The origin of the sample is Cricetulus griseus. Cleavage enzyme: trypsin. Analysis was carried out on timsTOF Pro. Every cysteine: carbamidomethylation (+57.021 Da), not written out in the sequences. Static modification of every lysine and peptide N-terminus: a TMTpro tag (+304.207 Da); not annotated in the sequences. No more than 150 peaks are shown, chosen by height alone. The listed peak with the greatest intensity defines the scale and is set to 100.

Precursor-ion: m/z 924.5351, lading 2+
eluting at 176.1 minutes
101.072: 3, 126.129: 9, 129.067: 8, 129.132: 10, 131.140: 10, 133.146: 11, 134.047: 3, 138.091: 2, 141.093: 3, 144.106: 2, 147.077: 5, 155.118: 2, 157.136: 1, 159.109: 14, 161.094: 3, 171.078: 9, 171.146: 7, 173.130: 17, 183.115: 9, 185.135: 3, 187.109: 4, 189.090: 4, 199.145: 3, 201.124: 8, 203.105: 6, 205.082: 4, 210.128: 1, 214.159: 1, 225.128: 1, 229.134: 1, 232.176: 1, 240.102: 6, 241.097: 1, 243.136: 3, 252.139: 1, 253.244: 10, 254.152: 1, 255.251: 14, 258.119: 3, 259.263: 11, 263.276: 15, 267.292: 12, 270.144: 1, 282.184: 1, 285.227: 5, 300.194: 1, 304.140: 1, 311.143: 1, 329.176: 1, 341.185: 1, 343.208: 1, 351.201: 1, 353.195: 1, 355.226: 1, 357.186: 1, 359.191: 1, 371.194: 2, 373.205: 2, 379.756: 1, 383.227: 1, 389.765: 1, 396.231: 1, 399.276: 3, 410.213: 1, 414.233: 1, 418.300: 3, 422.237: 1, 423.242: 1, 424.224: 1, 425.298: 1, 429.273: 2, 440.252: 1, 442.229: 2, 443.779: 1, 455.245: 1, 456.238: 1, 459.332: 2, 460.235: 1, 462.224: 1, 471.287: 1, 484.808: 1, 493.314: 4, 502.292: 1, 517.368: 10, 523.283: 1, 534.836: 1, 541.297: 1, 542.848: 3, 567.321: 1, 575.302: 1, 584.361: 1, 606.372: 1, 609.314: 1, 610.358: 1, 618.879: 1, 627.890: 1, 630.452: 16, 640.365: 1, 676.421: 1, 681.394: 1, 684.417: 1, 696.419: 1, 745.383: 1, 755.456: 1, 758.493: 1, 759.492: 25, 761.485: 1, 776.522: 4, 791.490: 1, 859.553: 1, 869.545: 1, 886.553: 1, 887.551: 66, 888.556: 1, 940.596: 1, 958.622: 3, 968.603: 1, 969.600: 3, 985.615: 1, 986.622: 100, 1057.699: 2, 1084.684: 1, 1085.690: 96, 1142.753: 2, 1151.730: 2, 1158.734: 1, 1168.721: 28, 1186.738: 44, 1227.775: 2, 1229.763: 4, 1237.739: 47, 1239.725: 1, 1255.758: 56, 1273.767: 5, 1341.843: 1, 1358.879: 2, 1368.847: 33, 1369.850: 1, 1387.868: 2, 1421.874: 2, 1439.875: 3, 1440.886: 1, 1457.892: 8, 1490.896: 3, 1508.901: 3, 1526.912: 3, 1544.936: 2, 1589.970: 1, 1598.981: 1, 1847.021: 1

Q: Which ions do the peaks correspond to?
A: 205.082 y2 | 462.224 y5 | 575.302 y6 | 418.300 b1 | 517.368 b2 | 630.452 b3 | 759.492 b4 | 887.551 b5 | 986.622 b6 | 1085.690 b7 | 1186.738 b8 | 1273.767 b9 | 1457.892 b11 | 1544.936 b12 | 869.545 b5-H2O | 968.603 b6-H2O | 969.600 b6-NH3 | 1168.721 b8-H2O | 1255.758 b9-H2O | 1368.847 b10-H2O | 1439.875 b11-H2O | 1526.912 b12-H2O | 859.553 a5 | 958.622 a6 | 1057.699 a7 | 173.130 internal VT-CO | 183.115 internal VT-H2O | 187.109 internal SV | 199.145 internal VV | 201.124 internal VT | 243.136 internal LE | 282.184 internal VVT-H2O | 300.194 internal VVT | 359.191 internal SIAS | 371.194 internal LEQ | 101.072 imm Q | 126.129 tag reporter | 129.132 tag reporter | 131.140 tag reporter | 133.146 tag reporter | 888.556 b5 13C | 1369.850 b10-H2O 13C | 1440.886 b11-H2O 13C

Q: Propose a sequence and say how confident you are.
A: LVLEQVVTSIASVAD (prob. 99%)

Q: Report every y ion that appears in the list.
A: y2, y5 and y6.

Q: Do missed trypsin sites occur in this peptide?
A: Zero.